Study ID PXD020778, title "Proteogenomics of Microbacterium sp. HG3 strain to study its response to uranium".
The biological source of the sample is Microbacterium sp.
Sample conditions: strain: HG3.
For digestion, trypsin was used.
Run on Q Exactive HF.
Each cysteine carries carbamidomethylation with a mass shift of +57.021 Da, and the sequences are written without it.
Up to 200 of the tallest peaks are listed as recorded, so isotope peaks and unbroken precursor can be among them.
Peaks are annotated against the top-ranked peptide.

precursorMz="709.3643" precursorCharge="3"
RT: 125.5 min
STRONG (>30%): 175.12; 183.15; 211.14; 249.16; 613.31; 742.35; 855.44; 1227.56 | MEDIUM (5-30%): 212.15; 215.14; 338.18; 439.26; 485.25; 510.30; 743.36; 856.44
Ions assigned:
175.12 → y1
183.15 → int. LP-CO
211.14 → int. LP
212.15 → int. LP isotope
249.16 → a2
338.18 → y2
439.26 → int. PLID
485.25 → y3
613.31 → y4
742.35 → y5
743.36 → y5 isotope
855.44 → y6
856.44 → y6 isotope
1227.56 → y10
Best match: YLPLIDAIGDAELEQFYR
Conf.: 90%
Also possible: -
Modified residues: none; Monoisotopic mass: 2125.0732 Da; Precursor mass error: -1.0 ppm; Matched intensity: 93%; Residues whose order the peaks leave open: Y1-I8, G9-E12